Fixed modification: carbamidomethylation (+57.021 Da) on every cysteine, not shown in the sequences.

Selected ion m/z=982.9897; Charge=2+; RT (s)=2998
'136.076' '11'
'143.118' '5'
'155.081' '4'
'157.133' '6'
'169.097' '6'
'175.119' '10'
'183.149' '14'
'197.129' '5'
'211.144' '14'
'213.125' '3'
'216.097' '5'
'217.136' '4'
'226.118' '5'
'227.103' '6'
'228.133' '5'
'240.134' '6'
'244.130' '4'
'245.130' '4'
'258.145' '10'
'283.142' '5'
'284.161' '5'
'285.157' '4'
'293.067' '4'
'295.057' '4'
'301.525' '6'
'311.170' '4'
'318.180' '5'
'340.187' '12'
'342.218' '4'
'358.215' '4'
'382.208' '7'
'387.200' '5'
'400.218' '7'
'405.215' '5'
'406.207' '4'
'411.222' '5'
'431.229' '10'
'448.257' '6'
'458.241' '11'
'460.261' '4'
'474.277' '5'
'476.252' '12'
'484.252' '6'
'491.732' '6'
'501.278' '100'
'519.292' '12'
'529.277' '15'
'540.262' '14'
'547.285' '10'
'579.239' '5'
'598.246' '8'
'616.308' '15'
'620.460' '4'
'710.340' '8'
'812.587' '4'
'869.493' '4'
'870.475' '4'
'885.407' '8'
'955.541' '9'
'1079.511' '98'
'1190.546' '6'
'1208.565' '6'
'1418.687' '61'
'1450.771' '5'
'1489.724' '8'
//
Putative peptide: SGLFAAPIEPPPGDDPQTR
Confidence in the match: 0.99
Not ruled out: n/a
Modifications: none
Theoretical neutral mass: 1963.9640 Da
Precursor error: +0.5 ppm
Intensity explained: 75%
Cleavages seen: 11 of 18
Neutral mass: 1963.965 Da
Order not fixed by the main ion series: S1-L3, P7-I8, P12-D14, P16-T18
Annotated peaks:
mz,ion
175.119,y1
501.278,y4
616.308,y5
885.407,y8
491.732,y9^2
1079.511,y10
540.262,y10^2
1208.565,y11
1418.687,y13
1489.724,y14
258.145,b3
405.215,b4
476.252,b5
547.285,b6
484.252,y4-17
1190.546,y11-18
240.134,b3-18
387.200,b4-18
458.241,b5-18
529.277,b6-18
448.257,a5
519.292,a6
155.081,int PG
169.097,int AP
183.149,int PI-28
211.144,int PI
226.118,int PQ
227.103,int EP
318.180,int GLF
340.187,int PIE
411.222,int APIE
579.239,int PPPGDD

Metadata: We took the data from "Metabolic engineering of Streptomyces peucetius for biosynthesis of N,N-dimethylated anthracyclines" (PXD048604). In terms of species, the sample is from Streptomyces peucetius subsp. caesius. Peptides were produced with trypsin as the protease. Spectra were recorded on Q Exactive HF using HCD fragmentation.